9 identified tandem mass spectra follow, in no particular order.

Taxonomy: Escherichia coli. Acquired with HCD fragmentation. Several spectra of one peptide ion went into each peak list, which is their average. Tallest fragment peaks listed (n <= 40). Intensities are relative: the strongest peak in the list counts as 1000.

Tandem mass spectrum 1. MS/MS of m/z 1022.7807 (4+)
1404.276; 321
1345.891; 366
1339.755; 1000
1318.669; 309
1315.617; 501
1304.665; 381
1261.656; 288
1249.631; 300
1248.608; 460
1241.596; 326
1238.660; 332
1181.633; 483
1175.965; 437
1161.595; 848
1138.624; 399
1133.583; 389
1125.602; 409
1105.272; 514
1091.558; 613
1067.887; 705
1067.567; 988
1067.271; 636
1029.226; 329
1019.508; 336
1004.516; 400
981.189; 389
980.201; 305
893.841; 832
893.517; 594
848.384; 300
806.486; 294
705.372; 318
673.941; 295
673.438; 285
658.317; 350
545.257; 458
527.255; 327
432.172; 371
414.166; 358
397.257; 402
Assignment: DTASGIETLN[Deamidated]FMEPQSAADLIRDEHPQIIATILVHLK - 0.90
Molecular formula: C180H291N47O59S
Calculated monoisotopic mass: 4087.0936 Da
Bond coverage: 12 of 36
From protein: Flagellar motor switch protein FliG (fliG, P0ABZ1)
Fragment ions: y3 at 397.26, b5-H2O at 414.17, b5 at 432.17, b6-H2O at 527.26, b6 at 545.26, y12^2+ at 673.44, y12^2+ 13C at 673.94, y14^2+ at 806.49, y24^3+ at 893.52, y24^3+ 13C at 893.84, y26^3+ at 980.20, y27^3+ at 1029.23, y28^3+ at 1067.57, y28^3+ 13C at 1067.89, y29^3+ at 1105.27, y33^3+ at 1238.66, y24^2+ at 1339.76, y25^2+ at 1404.28

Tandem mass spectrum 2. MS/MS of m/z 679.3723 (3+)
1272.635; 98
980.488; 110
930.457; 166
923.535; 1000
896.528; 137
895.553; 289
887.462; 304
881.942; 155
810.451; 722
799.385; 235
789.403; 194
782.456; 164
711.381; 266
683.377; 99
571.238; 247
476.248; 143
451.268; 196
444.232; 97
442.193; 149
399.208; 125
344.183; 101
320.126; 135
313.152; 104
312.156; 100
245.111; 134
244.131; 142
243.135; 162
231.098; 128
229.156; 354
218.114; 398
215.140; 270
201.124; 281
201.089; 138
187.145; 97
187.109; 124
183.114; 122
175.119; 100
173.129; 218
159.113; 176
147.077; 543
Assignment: EGTRPAVVIPTNEELVIAQ - 0.90
Molecular formula: C89H150N24O30
Calculated monoisotopic mass: 2035.0950 Da
Bond coverage: 5 of 18
From protein: Acetate kinase (ackA, P0A6A3)
Fragment ions: y1 at 147.08, y2-NH3 at 201.09, y2 at 218.11, int PTN at 313.15, int PTNE at 442.19, int PTNEE at 571.24, a7 at 683.38, b7 at 711.38, a8 at 782.46, b8 at 810.45, a9 at 895.55, b9 at 923.54

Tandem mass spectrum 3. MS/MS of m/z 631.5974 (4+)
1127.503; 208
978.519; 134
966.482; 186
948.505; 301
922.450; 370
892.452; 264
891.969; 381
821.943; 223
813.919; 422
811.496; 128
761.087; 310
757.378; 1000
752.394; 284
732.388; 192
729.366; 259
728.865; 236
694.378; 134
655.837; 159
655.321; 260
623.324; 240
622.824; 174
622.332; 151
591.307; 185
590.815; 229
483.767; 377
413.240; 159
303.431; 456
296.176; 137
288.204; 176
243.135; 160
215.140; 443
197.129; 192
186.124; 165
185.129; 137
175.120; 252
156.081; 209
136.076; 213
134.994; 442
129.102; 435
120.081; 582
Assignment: ELSLGKLGVLGFEVDHERNLAAR - 0.99
Molecular formula: C111H183N33O34
Calculated monoisotopic mass: 2522.3605 Da
Bond coverage: 11 of 22
From protein: Acetate kinase (ackA, P0A6A3)
Fragment ions: imm F at 120.08, y1 at 175.12, int LA at 185.13, int GK at 186.12, a2 at 215.14, b2 at 243.14, y8^2+ at 483.77, y10^2+ at 590.82, y10^2+ 13C at 591.31, y11^2+ at 655.32, y19^3+ at 694.38, y12^2+ at 728.87, y12^2+ 13C at 729.37, y13^2+ at 757.38, y21^3+ at 761.09, y14^2+ at 813.92, y16^2+ at 891.97, y17^2+ at 948.51

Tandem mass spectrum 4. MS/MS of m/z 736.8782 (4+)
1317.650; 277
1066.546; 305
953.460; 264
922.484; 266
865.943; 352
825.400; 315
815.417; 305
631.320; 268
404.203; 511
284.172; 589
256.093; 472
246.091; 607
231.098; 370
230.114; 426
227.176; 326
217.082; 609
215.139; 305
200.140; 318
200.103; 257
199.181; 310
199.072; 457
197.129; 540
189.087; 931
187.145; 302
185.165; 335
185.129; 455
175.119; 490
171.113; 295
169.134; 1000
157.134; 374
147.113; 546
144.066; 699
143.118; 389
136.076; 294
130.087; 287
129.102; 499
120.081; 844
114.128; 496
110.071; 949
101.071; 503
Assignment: DTGSTEVQVALLTAQINHLQGHFAEHK - 0.90
Molecular formula: C128H202N38O42
Calculated monoisotopic mass: 2943.4839 Da
Bond coverage: 11 of 26
From protein: Small ribosomal subunit protein uS15 (rpsO, P0ADZ4)
Fragment ions: imm Q at 101.07, imm H at 110.07, imm F at 120.08, y1-H2O at 129.10, y1-NH3 at 130.09, int VA-CO at 143.12, y1 at 147.11, int AL-CO at 157.13, int VA at 171.11, int AL at 185.13, int LT-CO at 187.15, a2 at 189.09, int LT-H2O at 197.13, b2-H2O at 199.07, int LL-CO at 199.18, int AQ at 200.10, int LT at 215.14, b2 at 217.08, int LL at 227.18, int TE at 231.10, b3-H2O at 256.09, y2 at 284.17, y7-H2O^2+ at 404.20, y5 at 631.32, y14^2+ at 815.42, y7 at 825.40, y15^2+ at 865.94, y16^2+ at 922.48, y8 at 953.46, y9 at 1066.55, y11 at 1317.65

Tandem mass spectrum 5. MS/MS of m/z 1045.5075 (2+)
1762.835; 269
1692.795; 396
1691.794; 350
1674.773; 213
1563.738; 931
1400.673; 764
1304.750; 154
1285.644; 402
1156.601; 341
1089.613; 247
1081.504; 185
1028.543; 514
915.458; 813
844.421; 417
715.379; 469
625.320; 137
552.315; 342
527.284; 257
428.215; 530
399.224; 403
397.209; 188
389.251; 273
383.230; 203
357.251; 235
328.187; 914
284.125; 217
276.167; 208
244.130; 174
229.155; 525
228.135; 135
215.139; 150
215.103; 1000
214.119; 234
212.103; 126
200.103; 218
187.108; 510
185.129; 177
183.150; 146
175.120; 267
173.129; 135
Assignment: DVLAQYDEQLAEYYLTR - 0.99
Molecular formula: C94H140N22O32
Calculated monoisotopic mass: 2089.0004 Da
Bond coverage: 15 of 16
Fragment ions: y1 at 175.12, int LA at 185.13, a2 at 187.11, int AQ at 200.10, b2 at 215.10, int LT at 215.14, y2 at 276.17, b3 at 328.19, y3 at 389.25, b4 at 399.22, b5 at 527.28, y4 at 552.32, y5 at 715.38, y6 at 844.42, y7 at 915.46, y8 at 1028.54, y9 at 1156.60, y10 at 1285.64, y11 at 1400.67, y12 at 1563.74, y13-NH3 at 1674.77, y13 at 1691.79, y13 13C at 1692.80, y14 at 1762.84

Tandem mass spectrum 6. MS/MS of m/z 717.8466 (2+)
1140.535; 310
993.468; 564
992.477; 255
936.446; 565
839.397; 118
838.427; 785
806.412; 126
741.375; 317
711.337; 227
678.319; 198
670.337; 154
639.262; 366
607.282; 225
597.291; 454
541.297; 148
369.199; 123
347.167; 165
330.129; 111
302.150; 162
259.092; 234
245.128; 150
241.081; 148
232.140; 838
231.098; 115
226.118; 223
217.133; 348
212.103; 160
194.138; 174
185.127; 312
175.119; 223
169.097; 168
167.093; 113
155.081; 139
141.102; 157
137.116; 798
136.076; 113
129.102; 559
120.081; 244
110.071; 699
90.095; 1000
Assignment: EEALGEKAPYN[Deamidated]GR - 0.99
Molecular formula: C61H95N17O23
Calculated monoisotopic mass: 1433.6787 Da
Bond coverage: 9 of 12
From protein: Enolase (eno, P0A6P9)
Fragment ions: imm Y at 136.08, y1 at 175.12, a2 at 231.10, y2 at 232.14, b2-H2O at 241.08, b2 at 259.09, b3 at 330.13, y3 at 347.17, y5 at 607.28, y6 at 678.32, y7 at 806.41, y9 at 992.48

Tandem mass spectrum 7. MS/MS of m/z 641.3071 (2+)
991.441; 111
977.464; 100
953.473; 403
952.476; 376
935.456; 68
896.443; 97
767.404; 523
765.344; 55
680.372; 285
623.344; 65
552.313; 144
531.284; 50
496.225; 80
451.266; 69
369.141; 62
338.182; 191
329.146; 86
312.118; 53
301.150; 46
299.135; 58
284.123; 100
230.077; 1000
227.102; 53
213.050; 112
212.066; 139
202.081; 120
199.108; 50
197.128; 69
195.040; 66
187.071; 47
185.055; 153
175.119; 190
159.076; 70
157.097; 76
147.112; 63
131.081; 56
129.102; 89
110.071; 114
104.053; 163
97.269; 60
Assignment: DNVGQ[Deamidated]SGATIYR - 0.98
Molecular formula: C53H84N16O21
Calculated monoisotopic mass: 1280.5997 Da
Bond coverage: 10 of 11
Fragment ions: int VG-CO at 129.10, int VG at 157.10, int GQ[Deamidated]-CO at 159.08, y1 at 175.12, int GQ[Deamidated] at 187.07, a2 at 202.08, b2-H2O at 212.07, b2-NH3 at 213.05, b2 at 230.08, a3 at 301.15, b3-NH3 at 312.12, b3 at 329.15, y2 at 338.18, b4-NH3 at 369.14, y3 at 451.27, y4 at 552.31, y5 at 623.34, y6 at 680.37, y7 at 767.40, y8 at 896.44, y9-H2O at 935.46, y9 at 953.47

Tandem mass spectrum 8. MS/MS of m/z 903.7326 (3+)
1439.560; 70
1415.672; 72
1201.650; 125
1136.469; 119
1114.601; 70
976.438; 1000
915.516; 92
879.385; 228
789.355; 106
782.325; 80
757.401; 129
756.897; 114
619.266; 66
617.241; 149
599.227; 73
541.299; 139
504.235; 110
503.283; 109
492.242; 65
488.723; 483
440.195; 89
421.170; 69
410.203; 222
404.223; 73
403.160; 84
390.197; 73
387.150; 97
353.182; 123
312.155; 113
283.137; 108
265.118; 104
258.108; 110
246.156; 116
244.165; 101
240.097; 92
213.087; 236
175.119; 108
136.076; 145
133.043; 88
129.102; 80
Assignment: EQLGLPSSDTEISDTC[Carbamidomethyl]PPYDEEAR - 0.90
Molecular formula: C112H173N29O47S
Calculated monoisotopic mass: 2708.1759 Da
Bond coverage: 11 of 23
Fragment ions: imm C(cam) at 133.04, imm Y at 136.08, y1 at 175.12, b2-H2O at 240.10, y2 at 246.16, b2 at 258.11, b3-H2O at 353.18, int PSSD at 387.15, b4-H2O at 410.20, y7^2+ at 440.20, y8^2+ at 488.72, y4 at 504.24, b5 at 541.30, int PSSDTE at 617.24, y5 at 619.27, y6 at 782.33, y7 at 879.39, y8 at 976.44, y9 at 1136.47, y12 at 1439.56

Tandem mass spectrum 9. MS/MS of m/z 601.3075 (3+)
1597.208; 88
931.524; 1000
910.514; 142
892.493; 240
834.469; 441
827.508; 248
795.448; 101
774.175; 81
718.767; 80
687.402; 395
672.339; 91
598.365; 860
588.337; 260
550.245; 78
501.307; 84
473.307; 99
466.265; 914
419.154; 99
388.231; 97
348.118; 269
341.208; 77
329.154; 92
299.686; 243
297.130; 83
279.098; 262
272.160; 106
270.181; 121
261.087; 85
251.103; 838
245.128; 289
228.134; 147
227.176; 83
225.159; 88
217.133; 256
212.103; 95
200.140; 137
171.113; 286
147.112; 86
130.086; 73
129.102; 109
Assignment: DYSALLNDPNTPLVNR - 0.90
Molecular formula: C78H124N22O27
Calculated monoisotopic mass: 1800.9006 Da
Bond coverage: 6 of 15
From protein: Peptidoglycan D,D-transpeptidase MrdA (mrdA, P0AD65)
Fragment ions: a2 at 251.10, b2-H2O at 261.09, int SAL at 272.16, b2 at 279.10, y5^2+ at 299.69, y6-H2O^2+ at 341.21, b3-H2O at 348.12, y3 at 388.23, b4-H2O at 419.15, y4 at 501.31, b5 at 550.25, y5 at 598.37, y7-H2O at 795.45, y8-H2O at 892.49, y8 at 910.51